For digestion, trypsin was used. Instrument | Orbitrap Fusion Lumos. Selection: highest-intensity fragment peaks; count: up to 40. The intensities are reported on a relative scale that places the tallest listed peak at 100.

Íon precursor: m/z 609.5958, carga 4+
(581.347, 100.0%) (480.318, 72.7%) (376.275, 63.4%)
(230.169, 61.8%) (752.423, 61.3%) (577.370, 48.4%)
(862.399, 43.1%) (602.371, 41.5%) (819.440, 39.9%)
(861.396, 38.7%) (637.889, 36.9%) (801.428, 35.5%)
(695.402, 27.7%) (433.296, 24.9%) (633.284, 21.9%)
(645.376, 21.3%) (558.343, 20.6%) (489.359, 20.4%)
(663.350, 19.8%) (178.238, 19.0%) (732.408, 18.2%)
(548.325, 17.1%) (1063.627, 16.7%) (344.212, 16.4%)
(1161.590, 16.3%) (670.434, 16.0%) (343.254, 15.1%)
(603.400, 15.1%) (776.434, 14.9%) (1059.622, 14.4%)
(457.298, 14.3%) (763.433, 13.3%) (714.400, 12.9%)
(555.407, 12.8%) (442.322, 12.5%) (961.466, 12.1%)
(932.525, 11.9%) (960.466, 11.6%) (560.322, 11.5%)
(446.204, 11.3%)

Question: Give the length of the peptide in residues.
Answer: The peptide has 16 residues.

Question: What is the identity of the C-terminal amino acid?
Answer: It is lysine (K).

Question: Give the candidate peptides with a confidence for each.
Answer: [TMT6plex]-NLTSSSLNDISDK[TMT6plex]PEK[TMT6plex] (confidence 99%)

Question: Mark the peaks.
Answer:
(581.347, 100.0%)[y6^2] (480.318, 72.7%)[y4^2] (376.275, 63.4%)[y1]
(230.169, 61.8%)[intact tag] (752.423, 61.3%)[y9^2] (577.370, 48.4%)[unassigned]
(862.399, 43.1%)[unassigned] (602.371, 41.5%)[y3] (819.440, 39.9%)[b6]
(861.396, 38.7%)[unassigned] (637.889, 36.9%)[y7^2] (801.428, 35.5%)[b6-H2O]
(695.402, 27.7%)[y8^2] (433.296, 24.9%)[unassigned] (633.284, 21.9%)[unassigned]
(645.376, 21.3%)[b4] (558.343, 20.6%)[b3] (489.359, 20.4%)[unassigned]
(663.350, 19.8%)[unassigned] (178.238, 19.0%)[unassigned] (732.408, 18.2%)[b5]
(548.325, 17.1%)[unassigned] (1063.627, 16.7%)[unassigned] (344.212, 16.4%)[b1]
(1161.590, 16.3%)[b9] (670.434, 16.0%)[unassigned] (343.254, 15.1%)[unassigned]
(603.400, 15.1%)[unassigned] (776.434, 14.9%)[unassigned] (1059.622, 14.4%)[unassigned]
(457.298, 14.3%)[b2] (763.433, 13.3%)[unassigned] (714.400, 12.9%)[b5-H2O]
(555.407, 12.8%)[unassigned] (442.322, 12.5%)[unassigned] (961.466, 12.1%)[unassigned]
(932.525, 11.9%)[b7] (960.466, 11.6%)[unassigned] (560.322, 11.5%)[int SDK[TMT6plex]]
(446.204, 11.3%)[unassigned]

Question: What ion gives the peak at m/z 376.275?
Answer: The ion at m/z 376.275 is y1, corresponding to the last residue (K), charge 1+.

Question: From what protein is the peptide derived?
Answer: Anion exchange protein (SLC4A4, A0ABI7XV37), residues 319 to 334.

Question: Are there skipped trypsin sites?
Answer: None.